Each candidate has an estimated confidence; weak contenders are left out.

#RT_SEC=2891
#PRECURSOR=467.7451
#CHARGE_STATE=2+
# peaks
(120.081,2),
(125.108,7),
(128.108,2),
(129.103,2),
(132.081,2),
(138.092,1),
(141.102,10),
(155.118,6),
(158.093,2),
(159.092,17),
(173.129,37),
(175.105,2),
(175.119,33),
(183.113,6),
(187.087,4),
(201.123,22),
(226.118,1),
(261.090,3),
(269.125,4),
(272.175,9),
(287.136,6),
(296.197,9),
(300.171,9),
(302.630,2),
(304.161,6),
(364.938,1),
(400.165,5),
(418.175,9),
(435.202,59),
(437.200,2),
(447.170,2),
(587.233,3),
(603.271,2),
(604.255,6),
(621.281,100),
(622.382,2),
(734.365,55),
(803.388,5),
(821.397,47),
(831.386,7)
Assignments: y1 = 175.119, y2 = 304.161, y3 = 435.202, y4 = 621.281, y5 = 734.365, y6 = 821.397, b2 = 201.123, y1-NH3 = 158.093, y2-NH3 = 287.136, y3-NH3 = 418.175, y4-H2O = 603.271, y4-NH3 = 604.255, y4-NH3++ = 302.630, y6-H2O = 803.388, b2-H2O = 183.113, b3-H2O = 296.197, a2 = 173.129, int ME = 261.090, int LW-CO = 272.175, int LW = 300.171, int WME = 447.170, imm(W) = 159.092
Best candidate: LSLWMER (secure, 99%)
Mods: none
Calculated mass: 933.4742 Da
Error: +1.5 ppm
Bond coverage: 6 of 6
Source protein: DnaJ homolog subfamily C member 16 (DNAJC16, Q9Y2G8)
Protein's organism: Homo sapiens
Observed mass: 933.476 Da
Order taken from the database: none

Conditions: Organism(s): Homo sapiens. The sample was digested using trypsin. Method used for fragmentation: HCD.